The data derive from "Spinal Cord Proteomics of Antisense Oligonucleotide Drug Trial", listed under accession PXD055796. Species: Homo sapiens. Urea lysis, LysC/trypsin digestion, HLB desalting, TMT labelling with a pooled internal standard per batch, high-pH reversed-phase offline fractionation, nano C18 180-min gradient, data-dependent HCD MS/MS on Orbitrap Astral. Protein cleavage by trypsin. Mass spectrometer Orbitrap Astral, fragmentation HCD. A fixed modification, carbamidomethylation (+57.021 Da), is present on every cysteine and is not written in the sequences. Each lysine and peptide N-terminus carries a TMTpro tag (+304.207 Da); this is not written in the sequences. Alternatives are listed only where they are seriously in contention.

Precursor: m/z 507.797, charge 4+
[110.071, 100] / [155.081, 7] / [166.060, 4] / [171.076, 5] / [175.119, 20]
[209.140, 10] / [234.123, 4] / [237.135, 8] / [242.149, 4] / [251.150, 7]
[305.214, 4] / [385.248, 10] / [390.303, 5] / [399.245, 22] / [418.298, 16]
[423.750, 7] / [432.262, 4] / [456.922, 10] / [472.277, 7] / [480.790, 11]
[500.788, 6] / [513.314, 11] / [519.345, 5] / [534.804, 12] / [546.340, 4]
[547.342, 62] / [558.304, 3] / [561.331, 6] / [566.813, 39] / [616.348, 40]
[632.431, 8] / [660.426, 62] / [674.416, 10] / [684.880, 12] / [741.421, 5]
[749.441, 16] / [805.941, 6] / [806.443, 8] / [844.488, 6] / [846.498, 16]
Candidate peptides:
  LELHVDGPPPRPQLR: 0.99
Molecular formula: C85[13C]7H151N25[15N]2O24 | Backbone bonds with an ion: 9 of 14 | Protein match: Alpha-1B-glycoprotein (A1BG, P04217) | Residues: 392-406 | Observed mass: 2027.159 Da | Order taken from the database: D6-G7, P9-R11, P12-L14
Fragment annotation: imm(H) (110.071) | int(GP) (155.081) | y1 (175.119) | int(HV-CO) (209.140) | int(HV) (237.135) | int(QL) (242.149) | int(LH) (251.150) | cleaved tag (305.214) | a1 (390.303) | b4 2+ (399.245) | b1 (418.298) | y7-NH3 2+ (423.750) | y7 2+ (432.262) | y12 3+ (456.922) | y8-NH3 2+ (472.277) | y8 2+ (480.790) | y9-NH3 2+ (500.788) | y4 (513.314) | a2 (519.345) | b7 2+ (534.804) | b2 (547.342) | y10-NH3 2+ (558.304) | y10 2+ (566.813) | y11 2+ (616.348) | a3 (632.431) | b3 (660.426) | y12 2+ (684.880) | y13 2+ (741.421) | y6-NH3 (749.441) | y14 2+ (805.941) | y14 2+ 13C (806.443) | y7-NH3 (846.498)